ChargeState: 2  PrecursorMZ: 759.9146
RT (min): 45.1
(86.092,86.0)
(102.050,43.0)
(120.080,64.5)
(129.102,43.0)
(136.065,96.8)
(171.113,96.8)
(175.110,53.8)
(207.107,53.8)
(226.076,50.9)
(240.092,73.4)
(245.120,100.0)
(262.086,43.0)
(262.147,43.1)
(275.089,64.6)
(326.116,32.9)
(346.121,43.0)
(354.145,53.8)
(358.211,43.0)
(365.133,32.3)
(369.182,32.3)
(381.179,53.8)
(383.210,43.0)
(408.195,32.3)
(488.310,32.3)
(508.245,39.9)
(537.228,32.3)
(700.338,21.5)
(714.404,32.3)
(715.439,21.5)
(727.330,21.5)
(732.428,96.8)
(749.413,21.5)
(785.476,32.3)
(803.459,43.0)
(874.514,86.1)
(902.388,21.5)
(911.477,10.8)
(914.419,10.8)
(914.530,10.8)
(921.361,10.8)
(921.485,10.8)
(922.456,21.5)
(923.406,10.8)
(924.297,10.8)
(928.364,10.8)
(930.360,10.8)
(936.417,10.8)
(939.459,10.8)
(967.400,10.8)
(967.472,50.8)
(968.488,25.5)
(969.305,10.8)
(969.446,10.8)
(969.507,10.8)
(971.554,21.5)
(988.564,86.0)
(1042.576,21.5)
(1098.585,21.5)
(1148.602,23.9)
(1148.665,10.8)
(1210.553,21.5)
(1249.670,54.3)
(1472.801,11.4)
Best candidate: VAVTC[Carbamidomethyl]NAAPFLISR
Confidence in the match: secure, 99%
Elemental formula: C67H111N19O19S | Calculated monoisotopic mass: 1517.8024 Da | Mass error: +8.0 ppm | Explained intensity: 40% | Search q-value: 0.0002
Ions assigned: 120.080 (imm(F)), 171.113 (b2), 245.120 (y2-NH3), 262.147 (y2), 346.121 (C[Carbamidomethyl]NA internal), 358.211 (y3-NH3), 488.310 (y4), 714.404 (y6-H2O), 715.439 (y6-NH3), 732.428 (y6), 785.476 (y7-H2O), 803.459 (y7), 874.514 (y8), 971.554 (y9-NH3), 988.564 (y9), 1148.602 (y10), 1249.670 (y11)

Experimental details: Protein cleavage by trypsin.